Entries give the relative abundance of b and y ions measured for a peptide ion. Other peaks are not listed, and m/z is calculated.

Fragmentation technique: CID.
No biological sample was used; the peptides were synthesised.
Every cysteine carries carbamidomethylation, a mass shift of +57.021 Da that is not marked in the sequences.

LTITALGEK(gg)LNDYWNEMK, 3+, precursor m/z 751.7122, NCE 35
215.139 | 3% [b2]; 261.123 | 2% [y4++];
278.153 | 5% [y2]; 328.223 | 3% [b3];
354.163 | 2% [y5++]; 407.196 | 4% [y3];
429.271 | 10% [b4]; 435.694 | 2% [y6++];
493.208 | 2% [y7++]; 500.308 | 13% [b5];
521.239 | 14% [y4]; 550.229 | 13% [y8++];
577.843 | 12% [b10++]; 606.771 | 12% [y9++];
613.392 | 19% [b6]; 634.864 | 9% [b11++];
670.413 | 9% [b7]; 692.378 | 13% [b12++];
707.318 | 34% [y5]; 727.840 | 24% [y10++];
773.909 | 3% [b13++]; 792.362 | 13% [y11++];
799.456 | 6% [b8]; 820.872 | 77% [y12++];
866.949 | 4% [b14++]; 870.381 | 22% [y6];
877.414 | 80% [y13++]; 912.933 | 40% [y14++];
923.970 | 2% [b15++]; 963.457 | 100% [y15++];
985.408 | 21% [y7]; 988.492 | 9% [b16++];
1019.999 | 88% [y16++]; 1041.594 | 9% [b9];
1054.012 | 5% [b17++]; 1070.523 | 38% [y17++];
1099.451 | 23% [y8]; 1154.678 | 6% [b10];
1212.535 | 4% [y9]; 1268.721 | 1% [b11]

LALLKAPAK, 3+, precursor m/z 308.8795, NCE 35
147.113 | 3% [y1]; 158.105 | 4% [y3++];
185.128 | 17% [b2]; 193.624 | 8% [y4++];
257.671 | 1% [y5++]; 270.199 | 2% [b5++];
298.213 | 4% [b3]; 314.213 | 3% [y6++];
315.203 | 6% [y3]; 370.755 | 100% [y7++];
386.240 | 5% [y4]; 389.763 | 2% [b8++];
406.274 | 62% [y8++]; 411.297 | 3% [b4];
514.335 | 4% [y5]; 539.392 | 1% [b5]

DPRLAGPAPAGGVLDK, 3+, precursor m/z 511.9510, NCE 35
354.195 | 8% [b7++]; 375.224 | 7% [y3];
378.716 | 96% [y8++]; 389.714 | 100% [b8++];
414.235 | 1% [y9++]; 438.240 | 8% [b9++];
462.761 | 9% [y10++]; 474.292 | 41% [y4];
482.272 | 2% [b4]; 491.272 | 10% [y11++];
502.270 | 14% [b11++]; 526.790 | 1% [y12++];
531.314 | 4% [y5]; 553.309 | 4% [b5];
580.315 | 2% [b13++]; 583.332 | 1% [y13++];
588.335 | 12% [y6]; 610.331 | 4% [b6];
636.857 | 4% [b14++]; 659.372 | 5% [y7];
661.383 | 1% [y14++]; 694.370 | 3% [b15++];
756.425 | 56% [y8]; 778.421 | 38% [b8];
827.462 | 1% [y9]

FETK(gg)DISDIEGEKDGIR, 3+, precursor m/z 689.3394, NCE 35
277.118 | 7% [b2]; 294.677 | 2% [y5++];
345.224 | 11% [y3]; 359.198 | 2% [y6++];
378.166 | 3% [b3]; 387.709 | 7% [y7++];
452.230 | 3% [y8++]; 460.251 | 6% [y4];
508.772 | 15% [y9++]; 566.286 | 4% [y10++];
582.283 | 3% [b9++]; 588.346 | 5% [y5];
609.802 | 18% [y11++]; 620.304 | 3% [b4];
666.344 | 15% [y12++]; 675.315 | 2% [b11++];
717.389 | 5% [y6]; 723.857 | 30% [y13++];
735.331 | 3% [b5]; 774.410 | 15% [y7];
844.926 | 25% [y14++]; 848.415 | 4% [b6];
861.397 | 6% [b14++]; 889.908 | 8% [b15++];
895.450 | 100% [y15++]; 903.453 | 7% [y8];
935.447 | 2% [b7]; 959.971 | 2% [y16++];
1016.537 | 3% [y9]; 1050.474 | 4% [b8];
1163.558 | 1% [b9]

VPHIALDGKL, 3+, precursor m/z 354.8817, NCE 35
216.626 | 1% [y4++]; 224.139 | 2% [b4++];
260.197 | 13% [y2]; 273.168 | 8% [y5++];
308.687 | 2% [y6++]; 316.200 | 3% [b6++];
317.218 | 11% [y3]; 334.187 | 5% [b3];
373.713 | 6% [b7++]; 432.245 | 21% [y4];
433.758 | 7% [y8++]; 447.271 | 5% [b4];
466.272 | 3% [b9++]; 482.285 | 100% [y9++];
518.309 | 8% [b5]; 545.329 | 13% [y5];
616.366 | 2% [y6]; 631.393 | 1% [b6];
729.451 | 2% [y7]